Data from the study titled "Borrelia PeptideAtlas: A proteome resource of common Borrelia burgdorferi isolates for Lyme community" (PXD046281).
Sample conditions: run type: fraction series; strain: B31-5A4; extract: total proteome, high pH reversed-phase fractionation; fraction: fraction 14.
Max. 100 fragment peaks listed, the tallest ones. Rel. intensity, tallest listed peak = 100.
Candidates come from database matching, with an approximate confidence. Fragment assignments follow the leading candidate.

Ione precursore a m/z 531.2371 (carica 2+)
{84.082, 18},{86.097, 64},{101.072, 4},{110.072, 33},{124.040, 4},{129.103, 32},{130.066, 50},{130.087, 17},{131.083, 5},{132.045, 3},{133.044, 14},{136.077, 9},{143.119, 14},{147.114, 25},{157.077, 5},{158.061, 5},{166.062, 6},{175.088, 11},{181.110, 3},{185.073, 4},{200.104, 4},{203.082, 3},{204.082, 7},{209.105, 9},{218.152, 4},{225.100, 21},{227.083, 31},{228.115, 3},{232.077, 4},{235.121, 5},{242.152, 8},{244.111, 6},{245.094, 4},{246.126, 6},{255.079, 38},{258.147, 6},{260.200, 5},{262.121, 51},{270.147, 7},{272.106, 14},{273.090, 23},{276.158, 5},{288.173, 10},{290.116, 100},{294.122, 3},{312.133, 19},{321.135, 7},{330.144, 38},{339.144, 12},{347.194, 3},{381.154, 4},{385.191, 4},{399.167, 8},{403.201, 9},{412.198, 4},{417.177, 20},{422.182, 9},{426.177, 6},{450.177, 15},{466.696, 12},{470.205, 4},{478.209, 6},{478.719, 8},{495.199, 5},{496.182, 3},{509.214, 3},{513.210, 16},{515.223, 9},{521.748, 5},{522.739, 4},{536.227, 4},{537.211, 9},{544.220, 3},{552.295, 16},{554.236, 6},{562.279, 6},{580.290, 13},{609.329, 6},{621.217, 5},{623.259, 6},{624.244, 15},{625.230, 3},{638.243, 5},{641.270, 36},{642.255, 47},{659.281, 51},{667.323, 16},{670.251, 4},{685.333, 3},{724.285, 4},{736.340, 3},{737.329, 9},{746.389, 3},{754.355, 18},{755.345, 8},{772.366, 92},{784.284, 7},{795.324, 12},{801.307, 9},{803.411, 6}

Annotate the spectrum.
b2 at 290.116 | y7 at 772.366 | imm. L/I at 86.097 | a2 at 262.121 | y6 at 659.281 | y6-NH3 at 642.255 | y3 at 330.144 | y6-H2O at 641.270 | imm. H at 110.072 | int. SH at 225.100 | y4 at 417.177 | y3-H2O at 312.133 | y7-H2O at 754.355 | y5-H2O at 513.210 | b2-H2O at 272.106 | int. NSH at 339.144 | b3 at 403.201 | y7-NH3 at 755.345 | int. IQ at 242.152 | b8(2+) at 478.719 | y4-H2O at 399.167 | y6-H2O(2+) at 321.135 | int. NSHS at 426.177 | b3-H2O at 385.191 | imm. Q at 101.072 | b8-NH3(2+) at 470.205

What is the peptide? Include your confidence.
SW(ox)IQNSHSS - 99%